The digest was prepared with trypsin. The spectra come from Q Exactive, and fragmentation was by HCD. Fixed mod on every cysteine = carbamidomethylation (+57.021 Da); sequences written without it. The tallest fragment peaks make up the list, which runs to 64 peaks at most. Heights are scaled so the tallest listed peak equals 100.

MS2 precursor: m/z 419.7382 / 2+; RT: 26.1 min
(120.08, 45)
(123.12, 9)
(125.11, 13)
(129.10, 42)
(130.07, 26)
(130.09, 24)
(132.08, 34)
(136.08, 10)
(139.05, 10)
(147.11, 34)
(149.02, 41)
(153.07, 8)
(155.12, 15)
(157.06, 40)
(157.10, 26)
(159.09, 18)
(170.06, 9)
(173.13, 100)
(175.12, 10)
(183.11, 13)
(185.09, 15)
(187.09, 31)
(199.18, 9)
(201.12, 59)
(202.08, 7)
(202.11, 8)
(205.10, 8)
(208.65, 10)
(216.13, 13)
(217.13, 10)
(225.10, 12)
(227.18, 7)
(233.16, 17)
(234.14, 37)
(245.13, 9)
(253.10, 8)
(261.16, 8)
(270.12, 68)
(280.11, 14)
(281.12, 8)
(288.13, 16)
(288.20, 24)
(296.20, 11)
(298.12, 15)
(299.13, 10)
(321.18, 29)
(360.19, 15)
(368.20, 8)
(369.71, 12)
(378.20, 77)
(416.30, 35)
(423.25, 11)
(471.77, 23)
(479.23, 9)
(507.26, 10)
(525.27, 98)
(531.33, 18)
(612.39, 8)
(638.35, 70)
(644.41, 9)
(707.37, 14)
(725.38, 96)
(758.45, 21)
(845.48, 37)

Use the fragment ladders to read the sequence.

Neutral mass 837.462 Da (precursor m/z 419.7382, 2+).

From the C-terminus, the y series, with water plus one proton (19.018) as its origin:
y1 147.11: +128.09 = K
y2 234.14: +87.03 = S
y3 321.18: +87.04 = S
y4 378.20: +57.02 = G
y5 525.27: +147.07 = F
y6 638.35: +113.08 = L/I
y7 725.38: +87.03 = S
Spacing between the final y ion and MH+: 113.09 = L/I

The spectrum is assigned to LSLFGSSK, calculated mass 837.460 Da. These steps cannot tell L from I.

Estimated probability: 0.99
Marked peaks:
120.08: imm(F)
129.10: y1-H2O
130.09: y1-NH3
147.11: y1
173.13: a2
183.11: b2-H2O
201.12: b2
205.10: int. FG
216.13: y2-H2O
233.16: int. LF-CO
234.14: y2
261.16: int. LF
296.20: b3-H2O
321.18: y3
360.19: y4-H2O
378.20: y4
507.26: y5-H2O
525.27: y5
638.35: y6
707.37: y7-H2O
725.38: y7
Further peaks fit a co-eluting peptide: EWPSNLDLRK, charge 3, m/z 419.89; its peaks: y3 416.30, y4 531.33, y5 644.41, y6 758.45, y7 845.48